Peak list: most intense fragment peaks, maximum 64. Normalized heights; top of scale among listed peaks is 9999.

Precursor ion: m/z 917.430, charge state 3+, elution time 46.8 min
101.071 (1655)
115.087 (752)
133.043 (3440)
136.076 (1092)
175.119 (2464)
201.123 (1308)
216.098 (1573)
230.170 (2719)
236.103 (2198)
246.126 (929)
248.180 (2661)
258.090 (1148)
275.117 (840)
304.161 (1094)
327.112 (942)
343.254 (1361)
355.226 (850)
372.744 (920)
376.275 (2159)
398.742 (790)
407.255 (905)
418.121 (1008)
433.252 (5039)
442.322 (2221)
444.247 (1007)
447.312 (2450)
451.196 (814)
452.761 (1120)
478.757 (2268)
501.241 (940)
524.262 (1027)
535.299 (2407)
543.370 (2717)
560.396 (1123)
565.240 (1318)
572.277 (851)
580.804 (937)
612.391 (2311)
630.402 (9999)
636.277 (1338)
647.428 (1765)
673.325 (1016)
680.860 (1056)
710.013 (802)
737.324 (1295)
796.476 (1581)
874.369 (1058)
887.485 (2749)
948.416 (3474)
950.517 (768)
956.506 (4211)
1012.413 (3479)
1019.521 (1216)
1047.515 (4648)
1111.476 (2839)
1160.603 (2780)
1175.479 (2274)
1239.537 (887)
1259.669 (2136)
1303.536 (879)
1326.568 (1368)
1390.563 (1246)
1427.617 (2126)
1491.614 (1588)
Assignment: [TMT6plex]-LVTSPC[Carbamidomethyl]C[Carbamidomethyl]IVTSQYGW[Dioxidation]TANM[Oxidation]ER
P(correct): 0.90
Other possibilities: none
Elemental formula: C113[13C]4H185N30[15N]O39S3
Calculated monoisotopic mass: 2749.2713 Da
Explained intensity: 65%
Bonds covered: 18 of 20
Residues whose order the peaks leave open: P5-C6, G14-W15
Assigned peaks:
m/z 101.071: Q immonium
m/z 133.043: C(cam) immonium
m/z 136.076: Y immonium
m/z 175.119: y1
m/z 201.123: internal VT
m/z 216.098: internal SQ
m/z 230.170: cleaved tag
m/z 258.090: internal PC[Carbamidomethyl]
m/z 304.161: y2
m/z 343.254: b1
m/z 418.121: internal PC[Carbamidomethyl]C[Carbamidomethyl]
m/z 442.322: b2
m/z 451.196: y3
m/z 501.241: y4-CH4SO
m/z 543.370: b3
m/z 565.240: y4
m/z 572.277: y5-CH4SO
m/z 612.391: b4-H2O
m/z 630.402: b4
m/z 636.277: y5
m/z 673.325: y6-CH4SO
m/z 737.324: y6
m/z 887.485: b6
m/z 948.416: y8-CH4SO
m/z 1012.413: y8
m/z 1019.521: a7
m/z 1047.515: b7
m/z 1111.476: y9-CH4SO
m/z 1160.603: b8
m/z 1175.479: y9
m/z 1239.537: y10-CH4SO
m/z 1259.669: b9
m/z 1303.536: y10
m/z 1326.568: y11-CH4SO
m/z 1390.563: y11
m/z 1427.617: y12-CH4SO
m/z 1491.614: y12

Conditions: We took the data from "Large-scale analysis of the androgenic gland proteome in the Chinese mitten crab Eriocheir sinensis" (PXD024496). The sample under study is from Eriocheir sinensis. Experimental condition: material: androgenic gland. The peptides come from proteins digested with trypsin. Run on Q Exactive HF, fragmented with HCD.